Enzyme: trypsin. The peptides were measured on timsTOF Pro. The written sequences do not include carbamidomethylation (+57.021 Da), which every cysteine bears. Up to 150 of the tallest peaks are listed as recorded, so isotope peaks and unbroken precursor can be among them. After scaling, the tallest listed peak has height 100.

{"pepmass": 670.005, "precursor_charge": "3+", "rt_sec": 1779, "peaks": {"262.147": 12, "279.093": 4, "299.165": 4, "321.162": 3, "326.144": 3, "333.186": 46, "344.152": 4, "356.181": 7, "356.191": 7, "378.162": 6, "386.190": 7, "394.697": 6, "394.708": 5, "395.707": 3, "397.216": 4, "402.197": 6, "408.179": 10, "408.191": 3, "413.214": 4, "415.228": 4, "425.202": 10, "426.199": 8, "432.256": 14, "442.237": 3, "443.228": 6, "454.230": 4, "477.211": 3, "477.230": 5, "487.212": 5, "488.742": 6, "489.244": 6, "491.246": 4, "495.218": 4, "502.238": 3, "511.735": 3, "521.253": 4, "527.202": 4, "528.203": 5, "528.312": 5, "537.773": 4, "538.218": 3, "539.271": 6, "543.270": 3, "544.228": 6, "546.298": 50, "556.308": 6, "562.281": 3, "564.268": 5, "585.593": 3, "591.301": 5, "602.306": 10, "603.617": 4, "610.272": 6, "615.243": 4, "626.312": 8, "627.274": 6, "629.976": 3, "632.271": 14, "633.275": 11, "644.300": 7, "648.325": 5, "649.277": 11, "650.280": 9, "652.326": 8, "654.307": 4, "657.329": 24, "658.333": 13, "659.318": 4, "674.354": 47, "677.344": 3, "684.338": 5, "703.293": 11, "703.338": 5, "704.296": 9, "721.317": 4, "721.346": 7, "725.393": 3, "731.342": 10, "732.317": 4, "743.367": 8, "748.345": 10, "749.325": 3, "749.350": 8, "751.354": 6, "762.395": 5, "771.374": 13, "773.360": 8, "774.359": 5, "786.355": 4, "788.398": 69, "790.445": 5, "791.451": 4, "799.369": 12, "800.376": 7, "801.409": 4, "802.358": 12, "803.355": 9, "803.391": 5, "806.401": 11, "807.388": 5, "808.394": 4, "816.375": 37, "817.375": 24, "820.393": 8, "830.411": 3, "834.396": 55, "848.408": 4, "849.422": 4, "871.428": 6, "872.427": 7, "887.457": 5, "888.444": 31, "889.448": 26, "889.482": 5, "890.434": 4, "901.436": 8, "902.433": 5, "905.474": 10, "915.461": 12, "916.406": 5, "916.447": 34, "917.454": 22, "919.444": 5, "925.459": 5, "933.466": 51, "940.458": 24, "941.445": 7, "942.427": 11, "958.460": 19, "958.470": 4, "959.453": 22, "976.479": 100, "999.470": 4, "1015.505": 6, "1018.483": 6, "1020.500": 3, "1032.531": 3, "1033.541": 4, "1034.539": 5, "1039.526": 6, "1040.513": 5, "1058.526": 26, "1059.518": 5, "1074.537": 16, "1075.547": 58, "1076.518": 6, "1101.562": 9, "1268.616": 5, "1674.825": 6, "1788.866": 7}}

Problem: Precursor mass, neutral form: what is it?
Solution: 2006.993 Da, the result of (m/z minus 1.00728) times 3.

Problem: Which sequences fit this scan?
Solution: LANGSIDYVVSTNQNVASR - high, 99%

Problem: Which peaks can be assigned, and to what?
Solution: y2 = 262.147; y3 = 333.186; b4 = 356.191; int(DYV) = 378.162; y7-NH3++ = 386.190; int(VSTN) = 402.197; int(QNVA) = 413.214; y4-NH3 = 415.228; b5-NH3 = 426.199; y4 = 432.256; b5 = 443.228; int(DYVV) = 477.230; y9++ = 488.742; y9++ isotope = 489.244; int(IDYV) = 491.246; a6 = 528.312; y5 = 546.298; b6 = 556.308; b7-NH3 = 654.307; y6-NH3 = 657.329; y6-NH3 isotope = 658.333; y6 = 674.354; y7-NH3 = 771.374; y7 = 788.398; a8 = 806.401; b8 = 834.396; y8-H2O = 871.428; y8-NH3 = 872.427; a9 = 905.474; b9-H2O = 915.461; b9 = 933.466; y9-H2O = 958.470; y9-NH3 = 959.453; y9 = 976.479; b10-NH3 = 1015.505; b10 = 1032.531; y10-NH3 = 1058.526; y10 = 1075.547; b11-H2O = 1101.562

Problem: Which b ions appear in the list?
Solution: b4, b5, b6, b8, b9 and b10.

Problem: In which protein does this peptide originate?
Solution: TonB-dependent receptor (CCNA_02910, A0A0H3CBS1), residues 787 to 805.